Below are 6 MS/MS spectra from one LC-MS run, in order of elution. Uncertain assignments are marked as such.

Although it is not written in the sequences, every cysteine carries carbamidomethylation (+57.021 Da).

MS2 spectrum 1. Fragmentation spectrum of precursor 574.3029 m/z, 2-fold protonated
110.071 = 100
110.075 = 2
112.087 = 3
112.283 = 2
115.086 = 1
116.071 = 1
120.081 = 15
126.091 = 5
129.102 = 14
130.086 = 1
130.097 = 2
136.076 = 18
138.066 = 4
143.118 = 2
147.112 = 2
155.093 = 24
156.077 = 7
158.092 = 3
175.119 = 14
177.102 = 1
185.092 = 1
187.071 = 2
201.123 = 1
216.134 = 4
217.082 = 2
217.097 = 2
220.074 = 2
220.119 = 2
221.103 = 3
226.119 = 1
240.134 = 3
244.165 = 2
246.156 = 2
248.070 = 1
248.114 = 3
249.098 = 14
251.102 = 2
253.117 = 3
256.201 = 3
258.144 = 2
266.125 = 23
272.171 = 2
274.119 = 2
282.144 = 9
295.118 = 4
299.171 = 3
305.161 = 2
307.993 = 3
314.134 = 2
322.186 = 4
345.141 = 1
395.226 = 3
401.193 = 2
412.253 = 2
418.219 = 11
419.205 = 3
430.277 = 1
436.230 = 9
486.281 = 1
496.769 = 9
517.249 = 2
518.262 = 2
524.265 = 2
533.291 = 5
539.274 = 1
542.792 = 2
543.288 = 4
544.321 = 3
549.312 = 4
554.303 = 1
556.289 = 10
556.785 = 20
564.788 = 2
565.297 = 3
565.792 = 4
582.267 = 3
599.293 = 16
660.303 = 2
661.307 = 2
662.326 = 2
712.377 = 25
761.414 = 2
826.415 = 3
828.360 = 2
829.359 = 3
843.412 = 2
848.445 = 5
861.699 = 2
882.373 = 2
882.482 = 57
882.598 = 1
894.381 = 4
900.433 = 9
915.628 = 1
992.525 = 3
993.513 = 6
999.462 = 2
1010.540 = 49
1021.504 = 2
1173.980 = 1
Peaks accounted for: y1+ +R at 175.119, y2+ +F at 322.186, y4+ +YN at 599.293, y6+ +K(ac)I at 882.482, y7+ +Q at 1010.540, b2+ +HQ at 266.125, b3+ +K(ac) at 436.230, b4+ +I at 549.312, b5+ +Y at 712.377, b6+ +N at 826.415, y1-NH3+ at 158.092, y2-NH3+ at 305.161, y4-NH3+ at 582.267, y7-NH3+ at 993.513, b2-H2O+ at 248.114, b2-NH3+ at 249.098, b3-H2O+ at 418.219, b3-NH3+ at 419.205, parent-H2O++ at 565.297, parent-NH3++ at 565.792, internal-QK(ac) at 299.171, internal-QK(ac)I at 412.253, imm H at 110.071, imm R-NH3 at 112.087, imm F at 120.081, imm K(ac)-NH3 at 126.091, imm Y at 136.076, imm K(ac) at 143.118
Rank 1: HQK(ac)IYNFR (0.90)
PTMs: acetylation on K3 | Calculated monoisotopic mass: 1146.5934 Da | Intensity explained: 63% | Protein's organism: Glycine max | Residues the ladder does not order: none

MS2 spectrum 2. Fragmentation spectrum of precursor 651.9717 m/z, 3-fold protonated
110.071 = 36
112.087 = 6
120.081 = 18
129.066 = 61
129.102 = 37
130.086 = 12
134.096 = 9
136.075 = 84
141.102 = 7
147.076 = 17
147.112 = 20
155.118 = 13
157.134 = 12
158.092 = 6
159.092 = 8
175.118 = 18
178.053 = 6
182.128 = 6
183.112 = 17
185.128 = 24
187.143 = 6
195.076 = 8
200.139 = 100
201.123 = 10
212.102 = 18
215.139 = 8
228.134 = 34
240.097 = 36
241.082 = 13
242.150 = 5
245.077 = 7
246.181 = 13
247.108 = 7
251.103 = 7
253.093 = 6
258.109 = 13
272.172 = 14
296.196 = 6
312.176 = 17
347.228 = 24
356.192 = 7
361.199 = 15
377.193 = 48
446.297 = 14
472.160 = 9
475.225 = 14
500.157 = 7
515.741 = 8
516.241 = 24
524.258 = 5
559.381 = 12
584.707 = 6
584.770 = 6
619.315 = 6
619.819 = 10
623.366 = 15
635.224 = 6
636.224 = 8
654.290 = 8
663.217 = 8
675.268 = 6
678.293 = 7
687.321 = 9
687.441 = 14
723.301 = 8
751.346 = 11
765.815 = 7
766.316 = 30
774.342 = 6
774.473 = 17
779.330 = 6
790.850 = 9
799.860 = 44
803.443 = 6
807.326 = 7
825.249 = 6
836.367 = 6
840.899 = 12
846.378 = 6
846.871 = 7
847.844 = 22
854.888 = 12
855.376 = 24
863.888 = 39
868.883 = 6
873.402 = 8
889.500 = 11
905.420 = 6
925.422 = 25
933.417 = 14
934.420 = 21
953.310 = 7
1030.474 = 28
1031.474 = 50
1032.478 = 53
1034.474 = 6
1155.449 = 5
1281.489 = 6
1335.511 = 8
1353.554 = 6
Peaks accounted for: y1+ +K at 147.112, y2+ +V at 246.181, y3+ +T at 347.228, y4+ +V at 446.297, y5+ +I at 559.381, y7+ +GA at 687.441, y8+ +S at 774.473, y9+ +D at 889.500, y15++ at 799.860, y16++ +Q at 863.888, b2+ +NL at 228.134, b3+ +Q at 356.192, b7+ at 807.326, y1-H2O+ at 129.102, y1-NH3+ at 130.086, y4-NH3++ at 215.139, y15-H2O++ at 790.850, y16-H2O++ at 854.888, y16-NH3++ at 855.376, a2+ at 200.139, a7+ at 779.330, internal-GAI at 242.150
Rank 1: NLQGENEEEDSGAIVTVK plus a sodium ion in place of a proton (+21.982 Da), site not determined (0.90)
Protein's organism: Glycine max

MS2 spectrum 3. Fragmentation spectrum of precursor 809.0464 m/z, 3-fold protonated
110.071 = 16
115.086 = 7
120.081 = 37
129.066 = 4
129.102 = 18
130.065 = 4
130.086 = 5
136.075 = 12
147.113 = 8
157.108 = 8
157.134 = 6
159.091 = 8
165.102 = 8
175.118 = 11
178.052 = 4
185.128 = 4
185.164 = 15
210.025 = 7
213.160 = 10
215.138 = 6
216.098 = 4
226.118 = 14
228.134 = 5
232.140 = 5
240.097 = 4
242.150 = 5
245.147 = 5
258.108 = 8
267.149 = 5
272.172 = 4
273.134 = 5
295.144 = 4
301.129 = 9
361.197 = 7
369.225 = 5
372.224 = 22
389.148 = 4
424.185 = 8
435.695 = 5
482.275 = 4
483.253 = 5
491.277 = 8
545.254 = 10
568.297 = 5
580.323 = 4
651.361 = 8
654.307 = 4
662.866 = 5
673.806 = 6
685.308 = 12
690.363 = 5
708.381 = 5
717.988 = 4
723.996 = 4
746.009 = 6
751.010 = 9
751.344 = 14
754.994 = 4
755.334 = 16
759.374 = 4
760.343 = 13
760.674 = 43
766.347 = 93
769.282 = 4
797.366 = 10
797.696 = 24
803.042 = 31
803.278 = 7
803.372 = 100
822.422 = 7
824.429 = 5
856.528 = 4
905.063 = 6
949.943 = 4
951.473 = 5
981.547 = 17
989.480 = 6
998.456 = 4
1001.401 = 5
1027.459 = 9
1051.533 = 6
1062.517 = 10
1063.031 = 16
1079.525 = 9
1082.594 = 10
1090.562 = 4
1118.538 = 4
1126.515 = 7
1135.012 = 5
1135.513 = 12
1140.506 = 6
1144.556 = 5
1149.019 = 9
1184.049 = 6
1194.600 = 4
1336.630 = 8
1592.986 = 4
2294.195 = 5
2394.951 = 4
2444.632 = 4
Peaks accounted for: no assignments
Rank 1: no reliable match

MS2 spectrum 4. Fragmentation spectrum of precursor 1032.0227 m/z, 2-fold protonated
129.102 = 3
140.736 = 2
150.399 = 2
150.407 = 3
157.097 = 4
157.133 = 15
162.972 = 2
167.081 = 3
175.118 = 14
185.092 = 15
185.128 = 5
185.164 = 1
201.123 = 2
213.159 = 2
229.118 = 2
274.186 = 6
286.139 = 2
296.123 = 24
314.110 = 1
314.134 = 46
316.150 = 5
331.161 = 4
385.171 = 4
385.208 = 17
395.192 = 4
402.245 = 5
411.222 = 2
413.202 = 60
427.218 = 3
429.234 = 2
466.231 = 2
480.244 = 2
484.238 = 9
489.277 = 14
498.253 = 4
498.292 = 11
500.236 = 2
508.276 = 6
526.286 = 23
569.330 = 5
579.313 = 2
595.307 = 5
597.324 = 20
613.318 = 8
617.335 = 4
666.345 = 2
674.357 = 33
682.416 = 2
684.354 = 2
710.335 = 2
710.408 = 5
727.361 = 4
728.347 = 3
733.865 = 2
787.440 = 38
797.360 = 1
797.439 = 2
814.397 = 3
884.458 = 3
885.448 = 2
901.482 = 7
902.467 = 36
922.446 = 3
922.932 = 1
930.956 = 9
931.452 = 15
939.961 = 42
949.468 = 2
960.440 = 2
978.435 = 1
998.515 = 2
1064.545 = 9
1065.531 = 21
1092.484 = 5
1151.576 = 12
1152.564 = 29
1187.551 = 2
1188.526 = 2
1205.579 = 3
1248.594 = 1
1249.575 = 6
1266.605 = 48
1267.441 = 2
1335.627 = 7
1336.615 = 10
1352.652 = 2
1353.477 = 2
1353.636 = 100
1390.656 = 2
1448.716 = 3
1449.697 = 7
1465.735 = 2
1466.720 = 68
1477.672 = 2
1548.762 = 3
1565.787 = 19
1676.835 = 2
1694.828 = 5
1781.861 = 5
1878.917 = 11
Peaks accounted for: y1+ +R at 175.118, y2+ +V at 274.186, y3+ +Q at 402.245, y4+ +S at 489.277, y5+ +Q at 617.335, y6+ +G at 674.357, y7+ +L at 787.440, y8+ +N(deam) at 902.467, y9+ +Y at 1065.531, y10+ +S at 1152.564, y11+ +N at 1266.605, y12+ +S at 1353.636, y13+ +L at 1466.720, y13++ at 733.865, y14+ +V at 1565.787, y15+ +E at 1694.828, y16+ +S at 1781.861, y17+ +P at 1878.917, y17++ at 939.961, b2+ +AI at 185.128, b5+ +PSE at 498.253, b6+ +V at 597.324, b7+ +L at 710.408, b8+ +S at 797.439, b10+ +NS at 998.515, y8-H2O+ at 884.458, y8-NH3+ at 885.448, y11-H2O+ at 1248.594, y11-NH3+ at 1249.575, y12-H2O+ at 1335.627, y12-NH3+ at 1336.615, y13-H2O+ at 1448.716, y13-NH3+ at 1449.697, y14-NH3+ at 1548.762, y15-H2O+ at 1676.835, y17-H2O++ at 930.956, y17-NH3++ at 931.452, b5-H2O+ at 480.244, b6-H2O+ at 579.313, a2+ at 157.133, a6+ at 569.330, a7+ at 682.416, internal-PS-CO at 157.097, internal-PS-H2O at 167.081, internal-PS at 185.092, internal-VL-CO at 185.164, internal-LS at 201.123, internal-VL at 213.159, internal-EV at 229.118, internal-N(deam)LG at 286.139, internal-PSE-H2O at 296.123, internal-PSE at 314.134, internal-SEV at 316.150, internal-PSEV at 413.202, internal-IPSE at 427.218, internal-SEVL at 429.234, internal-PSEVL at 526.286, internal-PSEVLS at 613.318
Rank 1: AIPSEVLSNSYN(deam)LGQSQVR (0.99)
PTMs: deamidation on N12 | Calculated monoisotopic mass: 2062.0331 Da | Intensity explained: 84% | Protein's organism: Glycine max | Residues the ladder does not order: A1-I2

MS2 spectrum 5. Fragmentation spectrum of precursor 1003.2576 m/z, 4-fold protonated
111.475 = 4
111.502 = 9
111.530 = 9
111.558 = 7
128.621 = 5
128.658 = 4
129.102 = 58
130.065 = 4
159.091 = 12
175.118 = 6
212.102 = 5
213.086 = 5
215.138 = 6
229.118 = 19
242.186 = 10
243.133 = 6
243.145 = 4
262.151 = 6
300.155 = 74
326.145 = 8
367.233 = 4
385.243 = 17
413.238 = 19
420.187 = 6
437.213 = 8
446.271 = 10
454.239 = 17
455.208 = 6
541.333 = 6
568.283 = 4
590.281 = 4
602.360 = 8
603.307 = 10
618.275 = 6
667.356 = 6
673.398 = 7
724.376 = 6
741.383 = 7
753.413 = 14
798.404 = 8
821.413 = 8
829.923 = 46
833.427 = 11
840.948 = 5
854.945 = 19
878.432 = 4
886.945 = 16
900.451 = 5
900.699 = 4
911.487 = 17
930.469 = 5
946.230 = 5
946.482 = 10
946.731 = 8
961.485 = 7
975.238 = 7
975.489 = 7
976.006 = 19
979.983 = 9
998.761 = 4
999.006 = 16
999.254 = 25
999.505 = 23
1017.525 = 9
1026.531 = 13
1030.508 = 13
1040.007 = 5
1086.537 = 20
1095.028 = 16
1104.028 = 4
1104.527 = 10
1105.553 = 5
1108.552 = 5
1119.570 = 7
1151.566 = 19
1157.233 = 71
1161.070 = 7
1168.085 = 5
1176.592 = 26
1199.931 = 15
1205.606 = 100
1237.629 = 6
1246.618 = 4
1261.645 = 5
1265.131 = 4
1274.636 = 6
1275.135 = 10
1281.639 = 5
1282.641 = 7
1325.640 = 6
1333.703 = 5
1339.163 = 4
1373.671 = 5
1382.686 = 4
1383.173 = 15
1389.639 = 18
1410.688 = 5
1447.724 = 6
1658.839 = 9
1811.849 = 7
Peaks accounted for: y1+ +R at 175.118, y2+ +S at 262.151, y4+ +AL at 446.271, y6+ +GV at 602.360, y7+ +A at 673.398, y8+ +C at 833.427, y9+ +Q at 961.485, y10+ +F at 1108.552, y11+ +P at 1205.606, y11++ at 603.307, y12+ +K at 1333.703, y12++ at 667.356, y13++ +N at 724.376, y15+ +PN at 1658.839, y15++ at 829.923, y16++ +N at 886.945, y17++ +W at 979.983, y18++ +T at 1030.508, y19++ +E at 1095.028, y20++ +I at 1151.566, y23++ +GGL at 1265.131, y29+++ at 1086.537, y31+++ +PD at 1157.233, y32+++ +K at 1199.931, y33+++ +L at 1237.629, y34++++ +A at 946.230, b2+ +LN(deam) at 229.118, b3+ +A at 300.155, b4+ +L at 413.238, b5+ +K at 541.333, b7+ +PD at 753.413, b13++ at 741.383, b15++ +GG at 798.404, b16++ +L at 854.945, b17++ +I at 911.487, b18++ +E at 976.006, b19++ +T at 1026.531, b20++ +W at 1119.570, b21++ +N at 1176.592, b24++ +PNN at 1339.163, y15-NH3++ at 821.413, y16-NH3++ at 878.432, b19-H2O++ at 1017.525, b21-NH3++ at 1168.085, a4+ at 385.243, parent-H2O++++ at 998.761, parent-NH3++++ at 999.006, internal-NP at 212.102, internal-PD at 213.086, internal-IE-CO at 215.138, internal-LK at 242.186, internal-IE at 243.133, internal-NK at 243.145, internal-NPN at 326.145, internal-PNNK at 454.239, imm W at 159.091, y34++++ M+1 at 946.482, y34++++ M+2 at 946.731, parent-NH3++++ M+1 at 999.254, parent-NH3++++ M+2 at 999.505
Rank 1: LN(deam)ALKPDNRIESEGGLIETWNPNNKPFQCAGVALSR (0.95)
PTMs: deamidation on N2 | Calculated monoisotopic mass: 4009.0116 Da | Intensity explained: 74% | Protein's organism: Glycine max | Residues the ladder does not order: L1-N2, P6-D7, N8-E13, P22-N23, G31-V32, A33-L34

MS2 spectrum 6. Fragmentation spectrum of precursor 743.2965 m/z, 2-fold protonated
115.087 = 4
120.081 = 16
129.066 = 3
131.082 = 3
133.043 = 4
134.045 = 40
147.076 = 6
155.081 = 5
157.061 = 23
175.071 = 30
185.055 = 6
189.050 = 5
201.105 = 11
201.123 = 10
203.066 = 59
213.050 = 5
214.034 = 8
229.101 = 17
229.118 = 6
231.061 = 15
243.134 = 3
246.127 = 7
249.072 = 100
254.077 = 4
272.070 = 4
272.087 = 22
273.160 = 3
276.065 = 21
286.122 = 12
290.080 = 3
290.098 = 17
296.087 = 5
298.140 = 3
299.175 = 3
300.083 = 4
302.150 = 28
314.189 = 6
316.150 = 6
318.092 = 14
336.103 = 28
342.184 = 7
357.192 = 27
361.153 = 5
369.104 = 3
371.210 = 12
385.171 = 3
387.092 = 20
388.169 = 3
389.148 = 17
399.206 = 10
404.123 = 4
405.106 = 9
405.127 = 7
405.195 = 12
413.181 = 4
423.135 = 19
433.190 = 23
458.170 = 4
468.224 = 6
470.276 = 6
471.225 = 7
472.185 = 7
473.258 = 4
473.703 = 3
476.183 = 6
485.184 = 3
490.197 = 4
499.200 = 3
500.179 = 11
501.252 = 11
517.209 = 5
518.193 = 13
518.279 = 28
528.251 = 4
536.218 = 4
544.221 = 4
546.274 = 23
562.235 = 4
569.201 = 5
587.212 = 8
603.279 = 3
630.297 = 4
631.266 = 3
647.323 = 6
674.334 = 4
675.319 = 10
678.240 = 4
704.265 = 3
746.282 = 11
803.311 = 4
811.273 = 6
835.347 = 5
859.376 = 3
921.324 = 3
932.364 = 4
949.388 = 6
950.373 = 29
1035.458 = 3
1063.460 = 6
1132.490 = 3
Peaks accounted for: y1+ +D at 134.045, y2+ +D at 249.072, y3+ +S at 336.103, y4+ +S at 423.135, y5+ +L at 536.218, y7+ +CD at 811.273, b3+ +FGP at 302.150, b4+ +M at 433.190, b5+ +I at 546.274, b6+ +Q(deam) at 675.319, b7+ +C at 835.347, b8+ +D at 950.373, b9+ +L at 1063.460, y2-H2O+ at 231.061, y3-H2O+ at 318.092, y4-H2O+ at 405.127, b8-H2O+ at 932.364, a4+ at 405.195, a5+ at 518.279, a6+ at 647.323, a9+ at 1035.458, internal-SSD-H2O at 272.087, internal-GPM at 286.122, internal-SSD at 290.098, internal-DLS-H2O at 298.140, internal-DLS at 316.150, internal-PMI at 342.184, internal-CDL at 389.148, internal-GPMI at 399.206, internal-Q(deam)CD at 405.106, internal-PMIQ(deam) at 471.225, internal-CDLS at 476.183, internal-IQ(deam)CD at 518.193, internal-PMIQ(deam)CD at 746.282, imm F at 120.081, imm C(cam) at 133.043
Rank 1: FGPMIQ(deam)CDLSSDD (0.99)
PTMs: deamidation on Q6 | Calculated monoisotopic mass: 1484.5799 Da | Intensity explained: 54% | Residues the ladder does not order: F1-P3

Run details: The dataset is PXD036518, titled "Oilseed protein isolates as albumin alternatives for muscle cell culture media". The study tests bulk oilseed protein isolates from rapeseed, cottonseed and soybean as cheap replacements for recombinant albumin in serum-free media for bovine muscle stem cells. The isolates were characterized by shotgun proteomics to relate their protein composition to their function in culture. The protease here was trypsin. Acquisition: HCD on Orbitrap Exploris 480.